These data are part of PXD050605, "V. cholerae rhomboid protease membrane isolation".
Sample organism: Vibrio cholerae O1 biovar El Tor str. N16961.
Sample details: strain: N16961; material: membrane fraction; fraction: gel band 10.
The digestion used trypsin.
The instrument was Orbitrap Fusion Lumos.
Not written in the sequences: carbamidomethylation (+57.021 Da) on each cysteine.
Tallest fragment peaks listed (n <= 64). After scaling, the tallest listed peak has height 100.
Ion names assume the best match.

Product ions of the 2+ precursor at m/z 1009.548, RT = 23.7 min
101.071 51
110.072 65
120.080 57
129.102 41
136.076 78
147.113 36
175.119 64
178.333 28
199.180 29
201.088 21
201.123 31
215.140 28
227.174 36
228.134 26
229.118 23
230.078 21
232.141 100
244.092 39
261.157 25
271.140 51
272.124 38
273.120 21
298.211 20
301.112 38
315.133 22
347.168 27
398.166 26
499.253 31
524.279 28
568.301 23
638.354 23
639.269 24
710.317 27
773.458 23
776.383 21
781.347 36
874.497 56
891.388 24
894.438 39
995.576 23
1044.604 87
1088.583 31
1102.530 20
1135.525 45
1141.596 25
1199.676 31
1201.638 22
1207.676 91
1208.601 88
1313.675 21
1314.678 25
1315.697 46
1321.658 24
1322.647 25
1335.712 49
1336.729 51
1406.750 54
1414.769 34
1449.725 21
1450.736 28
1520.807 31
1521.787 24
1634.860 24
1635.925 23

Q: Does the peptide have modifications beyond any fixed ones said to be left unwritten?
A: Negative.

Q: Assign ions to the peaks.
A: 175.119 [y1]; 773.458 [y7]; 874.497 [y8]; 1044.604 [y10]; 1207.676 [y11]; 1335.712 [y12]; 1406.750 [y13]; 1634.860 [y15]; 271.140 [b3]; 499.253 [b5]; 101.071 [imm Q]; 136.076 [imm Y]

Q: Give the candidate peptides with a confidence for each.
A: AAQIDLAQYGITGVTELVR
Confidence: 99%